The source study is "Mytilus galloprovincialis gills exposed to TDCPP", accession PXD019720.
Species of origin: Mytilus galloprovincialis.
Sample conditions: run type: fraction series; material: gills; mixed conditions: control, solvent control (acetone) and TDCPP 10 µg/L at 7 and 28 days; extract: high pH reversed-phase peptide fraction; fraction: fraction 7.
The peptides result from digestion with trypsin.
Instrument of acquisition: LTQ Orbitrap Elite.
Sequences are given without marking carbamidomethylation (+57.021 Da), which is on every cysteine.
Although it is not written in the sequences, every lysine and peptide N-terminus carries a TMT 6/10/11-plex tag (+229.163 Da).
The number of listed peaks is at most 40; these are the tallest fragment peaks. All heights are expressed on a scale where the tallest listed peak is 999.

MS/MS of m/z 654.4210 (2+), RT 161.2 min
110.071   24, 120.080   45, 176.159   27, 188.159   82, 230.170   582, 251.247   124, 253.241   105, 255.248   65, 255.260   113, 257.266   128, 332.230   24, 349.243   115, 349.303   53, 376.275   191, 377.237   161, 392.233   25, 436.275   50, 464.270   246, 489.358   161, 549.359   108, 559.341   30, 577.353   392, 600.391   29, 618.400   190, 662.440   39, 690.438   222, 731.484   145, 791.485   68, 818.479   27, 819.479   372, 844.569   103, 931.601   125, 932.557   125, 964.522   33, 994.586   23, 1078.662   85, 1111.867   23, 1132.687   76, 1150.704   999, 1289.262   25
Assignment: FSLLELK
Estimated confidence: more likely than not
Ions assigned: 230.170 [cleaved tag], 577.353 [b3], 819.479 [b5], 464.270 [b2], 690.438 [b4], 376.275 [y1], 618.400 [y3], 377.237 [b1], 489.358 [y2], 731.484 [y4], 931.601 [y6], 932.557 [b6], 349.243 [a1], 549.359 [a3], 844.569 [y5], 791.485 [a5], 436.275 [a2], 120.080 [imm. F], 662.440 [a4], 559.341 [b3-H2O], 600.391 [y3-H2O]